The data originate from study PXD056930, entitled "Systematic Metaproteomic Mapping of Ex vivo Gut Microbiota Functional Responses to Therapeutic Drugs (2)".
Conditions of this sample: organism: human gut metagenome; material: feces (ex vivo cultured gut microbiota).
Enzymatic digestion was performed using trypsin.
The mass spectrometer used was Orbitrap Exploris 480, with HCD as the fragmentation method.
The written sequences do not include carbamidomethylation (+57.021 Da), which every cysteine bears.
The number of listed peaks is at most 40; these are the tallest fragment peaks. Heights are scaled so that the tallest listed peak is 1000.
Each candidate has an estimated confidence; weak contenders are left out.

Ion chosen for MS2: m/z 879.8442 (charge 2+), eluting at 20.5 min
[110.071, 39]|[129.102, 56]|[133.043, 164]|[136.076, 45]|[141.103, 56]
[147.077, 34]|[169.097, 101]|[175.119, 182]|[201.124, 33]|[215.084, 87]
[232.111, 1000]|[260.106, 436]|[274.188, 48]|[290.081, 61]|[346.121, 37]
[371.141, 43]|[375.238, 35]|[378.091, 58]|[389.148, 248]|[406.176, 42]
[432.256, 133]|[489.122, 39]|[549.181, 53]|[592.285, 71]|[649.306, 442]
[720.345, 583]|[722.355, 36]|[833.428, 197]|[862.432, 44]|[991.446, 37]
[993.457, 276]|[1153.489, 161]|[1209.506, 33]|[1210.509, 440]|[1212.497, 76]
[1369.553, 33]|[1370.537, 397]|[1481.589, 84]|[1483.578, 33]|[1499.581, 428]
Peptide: CVECGCCIAGCGTVR (0.99)
Modifications: only the fixed ones; Elemental formula: C65H111N23O24S5; Matched intensity: 86%; Bonds covered: 13 of 14; Precursor neutral mass: 1757.674 Da
Explained peaks: 232.111 (a2), 720.345 (y7), 649.306 (y6), 1210.509 (y11), 260.106 (b2), 1499.581 (y13), 1370.537 (y12), 993.457 (y9), 389.148 (b3), 833.428 (y8), 175.119 (y1), 133.043 (a1), 1153.489 (y10), 432.256 (y4), 592.285 (y5), 290.081 (int EC), 378.091 (int CGC), 549.181 (b4), 274.188 (y2), 371.141 (b3-H2O), 375.238 (y3), 201.124 (int TV)